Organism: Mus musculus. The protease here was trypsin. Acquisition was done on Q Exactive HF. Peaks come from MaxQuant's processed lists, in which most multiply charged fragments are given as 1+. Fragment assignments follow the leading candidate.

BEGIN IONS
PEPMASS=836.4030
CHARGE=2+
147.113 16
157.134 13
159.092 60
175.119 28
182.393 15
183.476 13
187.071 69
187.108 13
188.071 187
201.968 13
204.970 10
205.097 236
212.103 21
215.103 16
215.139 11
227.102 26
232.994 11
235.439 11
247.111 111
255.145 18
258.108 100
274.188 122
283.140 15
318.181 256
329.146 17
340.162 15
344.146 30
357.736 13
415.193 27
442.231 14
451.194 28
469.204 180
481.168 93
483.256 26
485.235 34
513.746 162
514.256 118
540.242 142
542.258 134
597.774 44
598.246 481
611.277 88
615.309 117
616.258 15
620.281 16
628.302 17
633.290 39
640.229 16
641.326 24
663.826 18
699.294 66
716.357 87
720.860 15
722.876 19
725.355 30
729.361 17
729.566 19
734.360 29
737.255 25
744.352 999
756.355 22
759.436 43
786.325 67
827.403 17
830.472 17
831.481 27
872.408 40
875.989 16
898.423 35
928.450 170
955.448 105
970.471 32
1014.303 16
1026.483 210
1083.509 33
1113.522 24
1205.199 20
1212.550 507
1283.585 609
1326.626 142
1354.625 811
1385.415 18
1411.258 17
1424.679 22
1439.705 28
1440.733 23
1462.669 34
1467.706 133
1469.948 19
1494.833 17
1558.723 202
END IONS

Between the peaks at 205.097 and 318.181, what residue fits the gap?
Gap: 113.084 | Match: leucine or isoleucine (L/I) | Residue mass: 113.084

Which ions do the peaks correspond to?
{"y1": 205.097, "y2": 318.181, "y10": 928.450, "b3": 415.193, "b5": 615.309, "b6": 744.352, "b8": 898.423, "b9": 955.448, "b10": 1026.483, "b10²⁺": 513.746, "b11": 1083.509, "b11²⁺": 542.258, "b12": 1212.550, "b13": 1283.585, "b14": 1354.625, "b15": 1467.706, "b15²⁺": 734.360, "b12-H2O²⁺": 597.774, "b13-H2O²⁺": 633.290, "b15-H2O²⁺": 725.355, "a6": 716.357, "a14": 1326.626, "a15": 1439.705, "precursor-H2O²⁺": 827.403, "GE internal": 187.071, "PGG internal": 212.103, "EP internal": 227.102, "AGE internal": 258.108, "PGGA internal": 283.140, "AGEA internal": 329.146, "PGGAG internal": 340.162, "PGGAGE internal": 469.204, "immonium W": 159.092}

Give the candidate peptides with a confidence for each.
REEVTEPGGAGEAALW, 99%

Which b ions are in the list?
b3, b5, b6, b8, b9, b10, b11, b12, b13, b14 and b15.